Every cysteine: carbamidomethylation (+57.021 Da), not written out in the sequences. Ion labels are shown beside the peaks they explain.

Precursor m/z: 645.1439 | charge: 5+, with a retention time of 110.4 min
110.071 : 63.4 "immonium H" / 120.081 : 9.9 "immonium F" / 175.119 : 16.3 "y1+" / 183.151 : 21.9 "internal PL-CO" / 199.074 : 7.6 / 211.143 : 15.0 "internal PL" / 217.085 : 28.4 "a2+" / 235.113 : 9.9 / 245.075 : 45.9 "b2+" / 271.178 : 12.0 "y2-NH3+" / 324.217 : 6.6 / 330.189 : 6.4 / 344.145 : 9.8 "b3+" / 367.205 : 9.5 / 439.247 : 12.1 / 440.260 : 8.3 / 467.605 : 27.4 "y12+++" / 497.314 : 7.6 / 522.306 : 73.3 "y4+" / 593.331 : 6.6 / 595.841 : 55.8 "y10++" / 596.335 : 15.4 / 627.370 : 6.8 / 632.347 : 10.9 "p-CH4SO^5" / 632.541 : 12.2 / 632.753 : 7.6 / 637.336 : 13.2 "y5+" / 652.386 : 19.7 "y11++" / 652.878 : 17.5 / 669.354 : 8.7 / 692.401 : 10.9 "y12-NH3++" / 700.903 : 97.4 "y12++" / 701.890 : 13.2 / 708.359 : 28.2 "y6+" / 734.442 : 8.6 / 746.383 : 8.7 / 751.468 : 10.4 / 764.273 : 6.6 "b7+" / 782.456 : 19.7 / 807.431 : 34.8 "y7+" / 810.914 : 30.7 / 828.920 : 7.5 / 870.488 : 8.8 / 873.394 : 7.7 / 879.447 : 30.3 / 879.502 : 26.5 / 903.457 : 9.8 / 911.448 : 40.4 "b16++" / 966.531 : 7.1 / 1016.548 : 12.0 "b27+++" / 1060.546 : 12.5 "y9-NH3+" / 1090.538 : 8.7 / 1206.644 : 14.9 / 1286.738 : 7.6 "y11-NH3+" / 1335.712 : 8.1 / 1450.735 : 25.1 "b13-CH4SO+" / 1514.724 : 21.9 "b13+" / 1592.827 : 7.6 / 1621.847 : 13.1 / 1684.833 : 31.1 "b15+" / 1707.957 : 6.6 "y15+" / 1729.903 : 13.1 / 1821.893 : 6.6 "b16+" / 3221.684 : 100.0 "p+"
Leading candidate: DEVASM[Oxidation]DRRPLLDLGHPLLNRVADSFIR
Confidence in the match: 0.90
Modifications: oxidation on M6; Molecular formula: C139H229N43O43S; Explained intensity: 69%; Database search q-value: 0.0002; Neutral mass: 3220.683 Da; Residues the ladder does not order: D1-E2, A4-D7, R8-D13, L14-G15, L19-R21, S25-I27

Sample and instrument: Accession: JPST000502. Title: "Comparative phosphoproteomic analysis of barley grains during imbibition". Conditions of this sample: organism: Hordeum vulgare; strain: Golden Promise; material: embryo; extract: phosphopeptide enrichment (HAMMOC, titania). The proteins had been digested by trypsin. For these measurements the instrument was TripleTOF 5600.